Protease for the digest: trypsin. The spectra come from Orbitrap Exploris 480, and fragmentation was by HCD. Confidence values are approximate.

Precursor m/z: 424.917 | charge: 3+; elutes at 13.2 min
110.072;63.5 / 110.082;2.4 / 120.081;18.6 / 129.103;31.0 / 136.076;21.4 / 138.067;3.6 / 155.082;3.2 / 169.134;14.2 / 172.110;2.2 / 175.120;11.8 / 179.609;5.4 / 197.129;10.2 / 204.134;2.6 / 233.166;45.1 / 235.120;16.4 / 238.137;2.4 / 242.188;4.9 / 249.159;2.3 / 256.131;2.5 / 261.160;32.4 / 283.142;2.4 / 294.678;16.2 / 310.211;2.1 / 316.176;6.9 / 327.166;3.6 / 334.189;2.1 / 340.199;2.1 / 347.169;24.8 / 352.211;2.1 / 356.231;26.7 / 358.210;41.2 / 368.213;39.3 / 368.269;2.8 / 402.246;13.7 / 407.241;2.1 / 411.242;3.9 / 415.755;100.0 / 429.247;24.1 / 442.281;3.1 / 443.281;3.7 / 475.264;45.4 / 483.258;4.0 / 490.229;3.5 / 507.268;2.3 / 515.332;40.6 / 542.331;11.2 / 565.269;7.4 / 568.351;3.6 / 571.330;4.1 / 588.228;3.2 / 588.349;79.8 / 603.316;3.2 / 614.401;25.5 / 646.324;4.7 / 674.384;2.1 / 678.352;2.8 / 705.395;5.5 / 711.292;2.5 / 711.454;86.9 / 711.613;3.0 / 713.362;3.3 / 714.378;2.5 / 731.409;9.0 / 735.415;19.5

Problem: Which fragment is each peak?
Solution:
y4	358.210
y3	261.160
y1-H2O	129.103
y5	429.247
imm. Y	136.076
y6	542.331
b7	731.409
y7	705.395
y4^2	179.609
b2	242.188
y12-H2O^2	571.330
b6	568.351
y2	204.134
b7-NH3	714.378
y11-H2O^2	507.268
b5^2	249.159
y4-H2O	340.199

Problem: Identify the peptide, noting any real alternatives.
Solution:
#1 LKPGTAYIAPGGK: secure
Probable second peptide in the scan: HPVIGIGR (2+), giving y1 175.120, b2 235.120, b3 334.189, y4 402.246, y5 515.332, y6 614.401, y7 711.454